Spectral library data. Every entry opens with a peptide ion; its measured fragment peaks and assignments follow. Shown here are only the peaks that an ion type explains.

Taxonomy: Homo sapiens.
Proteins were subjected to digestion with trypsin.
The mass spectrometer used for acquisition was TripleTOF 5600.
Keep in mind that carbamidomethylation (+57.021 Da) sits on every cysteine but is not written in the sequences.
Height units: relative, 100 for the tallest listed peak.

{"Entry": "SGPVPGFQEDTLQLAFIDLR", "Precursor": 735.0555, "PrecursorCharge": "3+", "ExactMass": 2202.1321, "peaks": [[86.098, 23, "Imm-L/I"], [120.081, 26, "Imm-F"], [242.113, 49, "b3+"], [271.177, 12, "y2-NH3+"], [288.209, 100, "y2+"], [302.150, 17, "int. PGF"], [341.176, 29, "b4+"], [403.234, 44, "y3+"], [516.310, 42, "y4+"], [559.254, 17, "int. PGFQE"], [624.326, 15, "b7-H2O+"], [642.330, 29, "b7+"], [663.387, 67, "y5+"], [847.512, 99, "y7+"], [932.006, 17, "y16++"], [932.508, 38, "y16++ isotope"], [958.536, 35, "y8-NH3+"], [975.552, 26, "y8+"], [1097.516, 32, "b11-H2O+"], [1115.520, 35, "b11+"], [1228.569, 26, "b12+"], [1356.676, 26, "b13+"]]}
Confidence: 99%

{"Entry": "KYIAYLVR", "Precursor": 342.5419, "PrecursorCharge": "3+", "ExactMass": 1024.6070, "peaks": [[84.082, 7, "Imm-K-NH3"], [86.098, 12, "Imm-L/I"], [136.076, 35, "Imm-Y"], [175.118, 9, "y1+"], [185.165, 2, "int. LV-CO"], [213.159, 2, "int. LV"], [257.164, 5, "y2-NH3+"], [274.158, 2, "b2-H2O+"], [274.188, 66, "y2+"], [275.671, 6, "y4++"], [292.169, 2, "b2+"], [370.247, 2, "y3-NH3+"], [377.256, 2, "a3+"], [387.273, 100, "y3+"], [388.218, 3, "b3-NH3+"], [405.248, 23, "b3+"], [458.280, 4, "b4-H2O+"], [459.257, 4, "b4-NH3+"], [476.286, 90, "b4+"], [550.336, 38, "y4+"], [621.352, 4, "b5-H2O+"], [621.381, 3, "y5+"], [639.361, 46, "b5+"], [752.424, 2, "b6+"]]}
Confidence: 99%